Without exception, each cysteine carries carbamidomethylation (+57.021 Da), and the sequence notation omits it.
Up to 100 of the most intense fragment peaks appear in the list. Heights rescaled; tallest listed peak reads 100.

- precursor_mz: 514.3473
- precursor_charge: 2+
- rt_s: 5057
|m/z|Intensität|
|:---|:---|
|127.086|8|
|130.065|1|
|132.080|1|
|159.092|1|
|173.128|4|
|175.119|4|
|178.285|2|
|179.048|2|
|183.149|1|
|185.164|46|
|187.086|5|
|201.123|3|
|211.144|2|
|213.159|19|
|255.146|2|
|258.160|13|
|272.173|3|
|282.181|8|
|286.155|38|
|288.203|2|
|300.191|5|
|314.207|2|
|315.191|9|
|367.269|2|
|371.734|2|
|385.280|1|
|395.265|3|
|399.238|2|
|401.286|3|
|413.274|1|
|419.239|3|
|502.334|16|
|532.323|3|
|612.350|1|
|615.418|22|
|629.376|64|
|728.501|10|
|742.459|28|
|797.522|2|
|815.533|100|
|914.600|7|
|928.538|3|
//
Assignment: LVSLITLLR - 0.99
PTMs: none; Mass error: -0.1 ppm; Intensity explained: 57%; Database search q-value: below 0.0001; Source protein: Sorting nexin-14 (SNX14, Q9Y5W7); Location: 844-852; Species: Homo sapiens
Fragment assignments: 173.128 int SL-CO | 175.119 y1 | 185.164 a2 | 201.123 int SL | 213.159 b2 | 282.181 b3-H2O | 288.203 y2 | 300.191 b3 | 314.207 int SLI | 385.280 a4 | 395.265 b4-H2O | 401.286 y3 | 413.274 b4 | 502.334 y4 | 615.418 y5 | 728.501 y6 | 797.522 y7-H2O | 815.533 y7 | 914.600 y8

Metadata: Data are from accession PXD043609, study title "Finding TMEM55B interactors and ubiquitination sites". Sample: Homo sapiens. Conditions of this sample: strain: U2OS; material: cells; genotype: overexpression of TMEM55B-GFP; extract: GFP immunoprecipitation, gel bands. The protease used was trypsin. Precursors were fragmented using HCD; instrument: Orbitrap Fusion Lumos.